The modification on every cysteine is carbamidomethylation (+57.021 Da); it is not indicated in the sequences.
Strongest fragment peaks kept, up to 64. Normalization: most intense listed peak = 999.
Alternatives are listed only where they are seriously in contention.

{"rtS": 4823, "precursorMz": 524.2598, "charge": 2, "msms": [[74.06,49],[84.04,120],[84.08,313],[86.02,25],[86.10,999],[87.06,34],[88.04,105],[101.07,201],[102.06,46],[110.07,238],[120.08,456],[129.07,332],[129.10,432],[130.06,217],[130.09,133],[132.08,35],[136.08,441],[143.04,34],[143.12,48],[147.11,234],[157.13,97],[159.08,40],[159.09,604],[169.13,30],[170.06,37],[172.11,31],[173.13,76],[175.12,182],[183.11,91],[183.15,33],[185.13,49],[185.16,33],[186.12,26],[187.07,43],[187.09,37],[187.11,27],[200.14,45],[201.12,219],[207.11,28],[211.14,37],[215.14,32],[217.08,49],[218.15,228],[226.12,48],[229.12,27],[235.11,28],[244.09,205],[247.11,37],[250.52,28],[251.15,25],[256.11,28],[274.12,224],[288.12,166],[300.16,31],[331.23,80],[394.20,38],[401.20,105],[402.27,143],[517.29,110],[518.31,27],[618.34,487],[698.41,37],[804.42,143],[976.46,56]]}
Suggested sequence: AGDWTDALAK
Confidence: 0.99
Mods: none; Monoisotopic mass: 1046.5033 Da; Error: +1.7 ppm; Share of listed intensity explained: 66%; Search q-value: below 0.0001; Protein's organism: Mytilus edulis; Observed mass: 1046.505 Da; Stretches of unproven order: none
Peak labels: immonium T = 74.06, immonium K-NH3 = 84.08, immonium L/I = 86.10, immonium D = 88.04, a2 = 101.07, b2 = 129.07, y1-H2O = 129.10, y1-NH3 = 130.09, y1 = 147.11, int AL-CO = 157.13, immonium W = 159.09, int AL = 185.13, int DA = 187.07, y2-H2O = 200.14, y2-NH3 = 201.12, int TD = 217.08, y2 = 218.15, b3 = 244.09, int TDA = 288.12, y3 = 331.23, y7-NH3(2+) = 394.20, int TDAL = 401.20, y4 = 402.27, y5 = 517.29, y6 = 618.34, y7 = 804.42, y9 = 976.46

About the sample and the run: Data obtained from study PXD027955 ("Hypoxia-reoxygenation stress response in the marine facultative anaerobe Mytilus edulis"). Sample origin: Mytilus edulis. Sample conditions: material: digestive gland mitochondria; extract: phosphoprotein enrichment; treatment: normoxic control. Proteolytic enzyme: trypsin. Instrument = Q Exactive.